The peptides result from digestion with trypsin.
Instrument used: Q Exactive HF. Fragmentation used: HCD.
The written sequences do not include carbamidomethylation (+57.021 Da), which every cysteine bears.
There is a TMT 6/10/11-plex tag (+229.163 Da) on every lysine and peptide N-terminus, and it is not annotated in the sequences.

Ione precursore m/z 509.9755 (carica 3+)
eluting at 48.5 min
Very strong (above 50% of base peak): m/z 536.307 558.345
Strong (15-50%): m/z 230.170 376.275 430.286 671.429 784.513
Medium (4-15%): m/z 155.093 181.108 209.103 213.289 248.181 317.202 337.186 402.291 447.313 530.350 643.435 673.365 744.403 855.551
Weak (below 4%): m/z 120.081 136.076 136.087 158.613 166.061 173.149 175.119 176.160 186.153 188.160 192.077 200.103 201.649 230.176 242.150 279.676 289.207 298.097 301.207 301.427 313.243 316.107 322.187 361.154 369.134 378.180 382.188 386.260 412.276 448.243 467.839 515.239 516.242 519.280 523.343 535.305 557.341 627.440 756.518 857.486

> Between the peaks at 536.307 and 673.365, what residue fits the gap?
Subtraction gives 137.058, which matches the residue mass of histidine (H) (137.059).

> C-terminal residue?
Residue: lysine (K).

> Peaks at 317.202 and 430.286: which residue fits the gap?
Here the gap is 113.084, a match for leucine or isoleucine (L/I) with its residue mass of 113.084.

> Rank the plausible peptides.
SLQILAHCK (high)

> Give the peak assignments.
| m/z | ion |
|---|---|
| 376.275 | y1 |
| 536.307 | y2 |
| 673.365 | y3 |
| 337.186 | y3^2 |
| 744.403 | y4 |
| 857.486 | y5 |
| 317.202 | b1 |
| 430.286 | b2 |
| 558.345 | b3 |
| 671.429 | b4 |
| 784.513 | b5 |
| 855.551 | b6 |
| 519.280 | y2-17 |
| 412.276 | b2-18 |
| 289.207 | a1 |
| 402.291 | a2 |
| 530.350 | a3 |
| 643.435 | a4 |
| 756.518 | a5 |
| 181.108 | internal-AH-28 |
| 209.103 | internal-AH |
| 242.150 | internal-LQ |
| 298.097 | internal-HC |
| 322.187 | internal-LAH |
| 369.134 | internal-AHC |
| 230.170 | intact tag |